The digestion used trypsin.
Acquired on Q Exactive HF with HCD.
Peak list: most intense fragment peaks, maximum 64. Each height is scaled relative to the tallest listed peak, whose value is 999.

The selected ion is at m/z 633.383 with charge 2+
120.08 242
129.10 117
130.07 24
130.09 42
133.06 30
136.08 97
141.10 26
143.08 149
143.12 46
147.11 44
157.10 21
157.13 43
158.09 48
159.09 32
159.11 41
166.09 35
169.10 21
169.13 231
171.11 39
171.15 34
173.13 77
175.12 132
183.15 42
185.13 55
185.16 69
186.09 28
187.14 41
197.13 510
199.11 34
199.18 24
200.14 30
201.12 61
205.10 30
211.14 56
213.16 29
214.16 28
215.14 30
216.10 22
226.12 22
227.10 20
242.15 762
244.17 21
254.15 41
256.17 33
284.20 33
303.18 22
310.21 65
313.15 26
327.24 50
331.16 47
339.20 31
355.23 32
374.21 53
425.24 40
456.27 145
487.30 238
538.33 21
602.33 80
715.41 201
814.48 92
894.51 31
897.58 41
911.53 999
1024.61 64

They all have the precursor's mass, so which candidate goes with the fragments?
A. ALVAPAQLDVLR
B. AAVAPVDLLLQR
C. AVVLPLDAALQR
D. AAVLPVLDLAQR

Candidate D. Matched b and y ions stand at 7 for A, 5 for B, 4 for C and 13 for D.

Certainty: almost certain, 99%
Peak labels:
  143.08 b2
  143.12 AV-CO internal
  157.13 LA-CO internal
  158.09 y1-NH3
  169.13 PV-CO internal
  171.11 AV internal
  175.12 y1
  183.15 LP-CO internal
  185.13 LA internal
  185.16 VL-CO internal
  197.13 PV internal
  211.14 LP internal
  213.16 VL internal
  214.16 a3
  242.15 b3
  284.20 AVL internal
  303.18 y2
  310.21 VLP internal
  327.24 a4
  355.23 b4
  374.21 y3
  425.24 PVLD internal
  456.27 y8(2+)
  487.30 y4
  602.33 y5
  715.41 y6
  814.48 y7
  894.51 y8-NH3
  911.53 y8
  1024.61 y9